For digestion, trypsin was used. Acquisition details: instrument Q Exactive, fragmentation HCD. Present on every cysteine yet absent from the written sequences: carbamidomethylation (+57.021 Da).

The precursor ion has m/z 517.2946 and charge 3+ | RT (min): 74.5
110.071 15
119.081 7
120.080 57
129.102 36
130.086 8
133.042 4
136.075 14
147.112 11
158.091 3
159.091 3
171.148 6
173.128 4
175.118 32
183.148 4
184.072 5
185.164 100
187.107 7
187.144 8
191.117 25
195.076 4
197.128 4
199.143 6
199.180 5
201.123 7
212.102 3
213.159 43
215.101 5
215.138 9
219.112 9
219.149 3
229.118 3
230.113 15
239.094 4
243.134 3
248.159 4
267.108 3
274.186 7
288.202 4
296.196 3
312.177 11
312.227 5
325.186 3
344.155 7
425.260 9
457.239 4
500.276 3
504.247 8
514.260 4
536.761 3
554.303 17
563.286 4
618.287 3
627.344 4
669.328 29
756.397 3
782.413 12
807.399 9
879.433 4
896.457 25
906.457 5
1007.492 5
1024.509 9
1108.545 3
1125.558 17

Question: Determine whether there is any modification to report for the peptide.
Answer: No, none to report.

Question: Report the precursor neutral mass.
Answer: First m/z − 1.00728, then × 3: 1548.862 Da.

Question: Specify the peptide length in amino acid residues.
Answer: 13 residues.

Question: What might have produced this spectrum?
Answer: LVVITQNIDELHR, secure, 99%

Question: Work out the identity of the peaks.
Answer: 175.12 is y1; 312.18 is y2; 425.26 is y3; 554.30 is y4; 669.33 is y5; 782.41 is y6; 896.46 is y7; 1024.51 is y8; 1125.56 is y9; 563.29 is y9^2; 213.16 is b2; 312.23 is b3; 158.09 is y1-17; 879.43 is y7-17; 1007.49 is y8-17; 504.25 is y8-17^2; 185.16 is a2; 171.15 is VV-28 internal; 187.14 is IT-28 internal; 197.13 is IT-18 internal; 199.14 is VV internal; 201.12 is ID-28 internal; 212.10 is TQ-18 internal; 215.14 is IT internal; 229.12 is ID internal; 230.11 is TQ internal; 243.13 is EL internal; 344.16 is TQN internal; 457.24 is ITQN internal; 110.07 is immonium H

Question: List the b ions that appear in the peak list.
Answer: b2 and b3.

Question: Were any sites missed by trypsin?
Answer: The peptide contains none.

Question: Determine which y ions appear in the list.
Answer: y1, y2, y3, y4, y5, y6, y7, y8 and y9.